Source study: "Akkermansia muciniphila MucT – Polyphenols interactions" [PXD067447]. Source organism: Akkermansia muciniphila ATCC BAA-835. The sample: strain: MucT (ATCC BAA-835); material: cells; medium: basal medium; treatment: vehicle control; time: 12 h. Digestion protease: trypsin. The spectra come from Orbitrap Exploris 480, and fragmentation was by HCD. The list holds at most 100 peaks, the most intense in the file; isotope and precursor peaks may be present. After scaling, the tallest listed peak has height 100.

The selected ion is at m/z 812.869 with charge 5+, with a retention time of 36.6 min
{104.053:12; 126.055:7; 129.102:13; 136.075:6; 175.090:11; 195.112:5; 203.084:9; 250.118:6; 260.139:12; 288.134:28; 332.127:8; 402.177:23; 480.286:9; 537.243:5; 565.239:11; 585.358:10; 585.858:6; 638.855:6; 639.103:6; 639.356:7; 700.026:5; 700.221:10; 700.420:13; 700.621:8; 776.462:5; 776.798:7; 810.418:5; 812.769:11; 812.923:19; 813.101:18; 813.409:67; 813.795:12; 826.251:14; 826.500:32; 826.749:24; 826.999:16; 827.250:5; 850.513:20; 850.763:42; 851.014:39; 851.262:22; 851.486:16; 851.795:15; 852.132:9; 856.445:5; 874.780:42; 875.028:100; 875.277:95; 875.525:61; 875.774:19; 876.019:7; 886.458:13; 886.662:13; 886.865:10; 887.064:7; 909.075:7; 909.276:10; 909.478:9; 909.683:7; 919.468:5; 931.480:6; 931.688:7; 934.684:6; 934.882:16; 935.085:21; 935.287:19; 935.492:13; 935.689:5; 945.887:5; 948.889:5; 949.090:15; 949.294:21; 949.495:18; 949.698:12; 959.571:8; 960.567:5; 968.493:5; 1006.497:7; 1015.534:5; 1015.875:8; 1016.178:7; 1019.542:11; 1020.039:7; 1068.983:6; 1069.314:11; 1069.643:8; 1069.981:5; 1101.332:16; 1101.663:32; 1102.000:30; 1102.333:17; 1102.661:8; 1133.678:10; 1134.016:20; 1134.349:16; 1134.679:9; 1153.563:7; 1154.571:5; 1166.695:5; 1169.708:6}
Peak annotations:
ion	m/z
immonium Y	136.075
a2	260.139
b2	288.134
b3	402.177
y8^2+	480.286
a4	537.243
b4	565.239
y10^2+	585.358
y10^2+ isotope	585.858
y8	959.571
y8 isotope	960.567
y29^3+	1068.983
y29^3+ isotope	1069.314
y29^3+ 2nd isotope	1069.643
y29^3+ 3rd isotope	1069.981
y30^3+	1101.332
y30^3+ isotope	1101.663
y30^3+ 2nd isotope	1102.000
y30^3+ 3rd isotope	1102.333
y31^3+	1133.678
y31^3+ isotope	1134.016
y31^3+ 2nd isotope	1134.349
y31^3+ 3rd isotope	1134.679
y10	1169.708
Proposed peptide: TWNYPPPPVIIRPQPPPPRPVPPSPIPLPVKPSLYR (90%)
Modifications: none; Chemical formula: C197H303N49O44; Theoretical neutral mass: 4059.2979 Da; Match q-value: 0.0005; Protein: Uncharacterized protein (Amuc_1426, B2UKX5); Position in protein: 241-276; Organism: Akkermansia muciniphila; Precursor neutral mass: 4059.309 Da